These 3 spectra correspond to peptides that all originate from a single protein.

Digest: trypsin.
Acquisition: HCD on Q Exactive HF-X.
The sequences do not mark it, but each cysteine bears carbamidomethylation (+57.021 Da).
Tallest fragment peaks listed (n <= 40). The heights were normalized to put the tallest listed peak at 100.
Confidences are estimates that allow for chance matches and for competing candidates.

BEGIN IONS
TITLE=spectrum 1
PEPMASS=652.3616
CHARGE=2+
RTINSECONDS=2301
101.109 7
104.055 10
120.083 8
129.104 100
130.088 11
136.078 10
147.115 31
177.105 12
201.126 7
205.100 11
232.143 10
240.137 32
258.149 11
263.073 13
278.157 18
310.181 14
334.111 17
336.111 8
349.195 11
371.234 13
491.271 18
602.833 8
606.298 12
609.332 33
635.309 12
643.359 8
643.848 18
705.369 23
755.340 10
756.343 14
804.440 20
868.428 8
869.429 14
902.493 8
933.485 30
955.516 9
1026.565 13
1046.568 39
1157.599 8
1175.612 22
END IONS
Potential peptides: {"KEIEVVDAAAMK": 0.99}
Ions assigned: 129.104 y1-H2O, 1046.568 y10, 240.137 b2-H2O, 147.115 y1, 933.485 y9, 705.369 y7, 1175.612 y11, 804.440 y8, 491.271 y5, 278.157 y2, 643.848 precursor-NH3++, 1026.565 b10, 371.234 b3, 606.298 y6, 130.088 y1-NH3, 258.149 b2, 349.195 y3, 104.055 M immonium, 955.516 b9, 1157.599 b11, 643.359 precursor-H2O++, 101.109 a1

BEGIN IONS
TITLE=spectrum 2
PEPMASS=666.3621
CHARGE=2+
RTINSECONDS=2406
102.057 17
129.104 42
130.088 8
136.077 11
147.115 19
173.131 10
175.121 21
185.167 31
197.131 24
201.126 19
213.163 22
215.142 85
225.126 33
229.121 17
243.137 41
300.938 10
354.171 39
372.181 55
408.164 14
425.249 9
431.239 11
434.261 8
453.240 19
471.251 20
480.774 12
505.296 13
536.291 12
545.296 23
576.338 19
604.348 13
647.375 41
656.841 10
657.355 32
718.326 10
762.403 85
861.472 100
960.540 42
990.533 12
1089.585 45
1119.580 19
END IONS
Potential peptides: {"EIEVVDAAAMKR": 0.99}
Ions assigned: 861.472 y8, 762.403 y7, 215.142 a2, 372.181 b3, 1089.585 y10, 960.540 y9, 243.137 b2, 647.375 y6, 354.171 b3-H2O, 225.126 b2-H2O, 657.355 precursor-H2O++, 545.296 y10++, 175.121 y1, 471.251 b4, 576.338 y5, 201.126 EV-CO internal, 453.240 b4-H2O, 229.121 EV internal, 102.057 a1, 505.296 y4, 536.291 y10-H2O++, 480.774 y9++, 431.239 y8++, 434.261 y3

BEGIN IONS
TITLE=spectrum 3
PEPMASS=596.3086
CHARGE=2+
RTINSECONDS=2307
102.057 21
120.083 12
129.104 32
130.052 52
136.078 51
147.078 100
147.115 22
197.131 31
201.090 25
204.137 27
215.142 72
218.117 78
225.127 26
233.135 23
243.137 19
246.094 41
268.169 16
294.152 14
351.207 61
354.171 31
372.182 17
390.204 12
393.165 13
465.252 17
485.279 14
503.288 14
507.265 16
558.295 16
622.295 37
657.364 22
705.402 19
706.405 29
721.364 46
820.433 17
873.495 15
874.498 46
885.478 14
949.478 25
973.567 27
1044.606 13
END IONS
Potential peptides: {"EIEVVDAAAM[Oxidation]K": 0.99}
Ions assigned: 215.142 a2, 721.364 y7, 622.295 y6, 129.104 y1-H2O, 354.171 b3-H2O, 225.127 b2-H2O, 949.478 y9, 147.115 y1, 657.364 y7-CH4SO, 102.057 a1, 243.137 b2, 820.433 y8, 372.182 b3, 558.295 y6-CH4SO, 507.265 y5, 294.152 y2, 885.478 y9-CH4SO

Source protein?
Bifunctional protein PyrR (pyrR, A0AAW9JTK8, Carnobacterium maltaromaticum).

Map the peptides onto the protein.
KEIEVVDAAAMK (5-16), EIEVVDAAAMK (6-16), EIEVVDAAAMKR (6-17).

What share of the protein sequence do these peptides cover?
The peptides cover 13 of the 182 residues, i.e. 7%.